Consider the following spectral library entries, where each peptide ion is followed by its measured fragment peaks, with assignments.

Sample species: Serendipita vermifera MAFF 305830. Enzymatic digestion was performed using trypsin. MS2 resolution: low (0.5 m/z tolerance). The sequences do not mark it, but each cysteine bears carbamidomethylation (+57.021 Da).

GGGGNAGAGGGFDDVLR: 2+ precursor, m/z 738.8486
326.1 87 b(5)-17
379.4 63
387.3 59 y(3)
396.9 188
414.3 64 b(6)
442.1 94
454.3 127 b(7)-17
502.5 156 y(4)
507.3 171
524.6 282
525.4 104 b(8)-17
543.1 58
562.3 97
563.3 63
578.7 70
581.6 67
582.3 71 b(9)-17
609.5 59
621.2 77
633.2 87
638.4 84 b(10)-18
639.5 68
644.0 100
658.0 114
672.7 77
675.4 80
679.5 63
681.6 86
682.6 60
684.6 83
694.4 112
697.1 101
698.3 89
704.9 59
708.5 77
712.2 100
716.2 62
717.2 108
720.3 106
721.2 229
722.2 73
723.6 58
729.3 252
730.1 426 precursor-18(2+)
764.4 60 y(6)
821.6 104 y(7)
822.4 87
843.4 60 b(12)-17
878.6 314 y(8)
935.4 999 y(9)
936.4 484 y(9)+i
945.3 76
1006.6 253 y(10)
1007.7 142 y(10)+i
1055.4 65
1063.3 586 y(11)
1064.3 168 y(11)+i
1090.6 111 b(14)
1102.1 58
1134.5 276 y(12)
1135.6 160 y(12)+i
1155.8 75
1268.6 78
1286.8 84
Assignment confidence: secure

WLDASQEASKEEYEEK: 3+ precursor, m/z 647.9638
255.3 57
258.2 23 y(2)-18
272.1 47 a(2)
283.1 18
300.2 20 b(2)
380.2 17
398.3 24
469.2 33
471.4 17
477.6 16
478.3 26
479.4 15
503.1 18
512.3 31
521.5 43 y(8)(2+)
524.5 19
550.5 30
552.1 41
556.1 39
557.2 50
567.3 48
568.3 35
572.2 16
575.2 47
585.4 21
590.3 17
591.0 24
591.6 26
595.1 36
598.7 24
603.9 101
607.3 19
612.1 80 y(10)-18(2+)
625.4 16
627.0 28
630.2 121
631.2 15
633.3 48
636.6 249
638.5 144
639.3 103
676.9 47
685.7 45
711.5 17
729.0 148 y(12)(2+)
729.7 16
764.4 54 y(13)(2+)
765.1 38
766.2 15
769.2 16
812.7 40
813.6 17
820.1 27
822.1 999 y(14)(2+)
825.5 17
826.4 51 y(6)
878.7 129 y(15)(2+)
888.0 33
889.9 16
927.9 19
953.5 25
1003.1 20
1256.4 18
1257.6 27
Assignment confidence: secure

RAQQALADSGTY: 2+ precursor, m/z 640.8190
195.1 20
260.3 31
298.1 18
315.4 16
343.3 16
380.4 17
409.0 50
427.0 31 y(4)
442.3 17
449.2 19
457.4 26
459.4 33
462.2 23
471.3 34
478.4 212
484.6 31
490.9 22
494.2 59
494.9 23
501.3 30
519.0 18
524.2 35 y(5)-18
527.8 65
536.4 43
538.8 19
541.4 123 b(11)-18(2+)
542.2 60
550.3 380 b(11)(2+)
552.5 16
558.3 28
563.3 48
568.3 58
574.6 22
595.2 69 y(6)-18
600.2 38
601.0 44
609.7 20
612.3 40
613.2 162 y(6)
622.8 211
632.0 999 precursor-18(2+)
668.3 208 b(6)
708.3 19
726.5 20 y(7)
737.6 17
739.6 171 b(7)
740.7 17 b(7)+i
741.6 22
745.5 30
748.6 30
802.2 16
854.1 56
854.8 50
892.5 17
915.2 27
941.4 91 b(9)
944.8 22
955.4 25
991.3 20
998.5 44 b(10)
1019.9 33
1049.7 20
1099.7 82 b(11)
1135.3 27
Assignment confidence: secure

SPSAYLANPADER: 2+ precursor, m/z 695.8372
304.2 103 y(2)
307.0 19
419.1 24
479.3 27
488.4 64 b(5)-18
506.3 24 b(5)
507.2 24
550.5 30
581.8 38
584.2 31
587.4 151 y(5)
588.4 36 y(5)+i
593.6 19
601.4 77 b(6)-18
602.5 49
606.3 21
607.2 21
615.5 21
619.3 63 b(6)
620.6 26
621.4 22
629.8 33
637.4 72
638.1 24
641.8 58
642.5 106
643.5 19
647.0 18
650.0 138
651.0 71
652.2 39
657.1 18
659.1 999
660.0 392
664.6 95
670.0 27
672.3 187 b(7)-18
673.4 44 b(7)-18+i
677.5 144
678.4 110
679.2 29
680.8 21
683.1 48
684.4 32 y(6)-17
686.0 218
686.8 264 precursor-18(2+)
687.5 68
702.4 23
772.4 213 y(7)
773.3 62 y(7)+i
776.3 25
787.4 50 b(8)-17
804.6 18
867.4 19 y(8)-18
885.5 147 y(8)
886.4 42 y(8)+i
972.7 22
1048.5 112 y(9)
1049.6 51 y(9)+i
1087.4 63 b(11)
1088.8 28
1119.5 32 y(10)
1138.4 20
1216.5 34 b(12)
Assignment confidence: secure

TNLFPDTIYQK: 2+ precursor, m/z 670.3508
198.0 44
216.2 67 b(2)
310.2 40
323.6 43
329.3 153 b(3)
335.2 37
375.3 43
384.2 81 y(6)(2+)
406.5 264
411.2 36
417.2 49
431.2 90
438.5 50
448.4 98 a(4)
461.4 36
476.1 173 b(4)
477.0 63 b(4)+i
506.4 42 y(8)(2+)
552.8 65
561.2 75
562.3 120
573.1 81 b(5)
579.7 55
600.6 38
604.4 49
605.3 58
606.3 115
613.2 33
620.1 81 y(10)(2+)
621.3 41
622.7 36
630.2 121
633.1 37
634.4 39 y(5)-18
638.8 105
641.0 117
642.4 38
644.3 43
648.4 183
651.8 64
660.5 255 a(6)
661.7 393 precursor-18(2+)
679.1 58
703.5 50
767.5 136 y(6)
775.3 39
824.9 57
840.9 53
864.0 107
864.6 999 y(7)
865.4 76 y(7)+i
869.0 42
902.4 34 b(8)
910.1 48
936.6 39
977.3 48
985.2 54
1011.5 449 y(8)
1012.8 38
1036.4 47
1120.8 40
1124.7 265 y(9)
1125.6 38 y(9)+i
1301.1 49
Assignment confidence: secure